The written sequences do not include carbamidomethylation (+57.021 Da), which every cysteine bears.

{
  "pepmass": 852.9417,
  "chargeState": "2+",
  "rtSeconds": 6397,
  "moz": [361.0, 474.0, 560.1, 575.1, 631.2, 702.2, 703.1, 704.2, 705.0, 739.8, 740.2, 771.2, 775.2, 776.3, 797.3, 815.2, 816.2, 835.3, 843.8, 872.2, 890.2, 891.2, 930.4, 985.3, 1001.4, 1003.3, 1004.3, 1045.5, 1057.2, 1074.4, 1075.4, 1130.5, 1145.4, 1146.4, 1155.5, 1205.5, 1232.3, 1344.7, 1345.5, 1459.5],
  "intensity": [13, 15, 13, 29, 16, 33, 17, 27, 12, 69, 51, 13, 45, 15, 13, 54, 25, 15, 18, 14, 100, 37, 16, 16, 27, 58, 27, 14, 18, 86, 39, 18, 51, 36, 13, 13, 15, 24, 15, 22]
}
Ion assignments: 361.0 is y3; 474.0 is y4; 560.1 is b5; 575.1 is y5; 631.2 is b6; 702.2 is b7; 703.1 is b7 iso1; 704.2 is y6; 705.0 is y6 iso1; 775.2 is y7; 776.3 is y7 iso1; 797.3 is b8-18; 815.2 is b8; 816.2 is b8 iso1; 843.8 is precursor-18^2+; 872.2 is y8-18; 890.2 is y8; 891.2 is y8 iso1; 930.4 is b9; 985.3 is y9-18; 1001.4 is b10; 1003.3 is y9; 1004.3 is y9 iso1; 1074.4 is y10; 1075.4 is y10 iso1; 1130.5 is b11; 1145.4 is y11; 1146.4 is y11 iso1; 1459.5 is b14
Sequences that fit:
  FLDALAALDAETLDAR 99%
Modified residues: none | Elemental formula: C75H121N19O26 | Theoretical neutral mass: 1703.8730 Da | Precursor mass error: -2.4 ppm | Explained intensity: 78% | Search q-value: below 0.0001 | Observed mass: 1703.869 Da | Residues whose order the peaks leave open: F1-L5, A15-R16

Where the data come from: Species sampled: Rhizobium cf. leguminosarum. Sample details: material: whole cell lysate; treatment: sulfoquinovose. Protein cleavage by trypsin. Instrument and fragmentation method: LTQ Orbitrap Elite, CID. Fragment masses are of low resolution, good to about 0.5 m/z.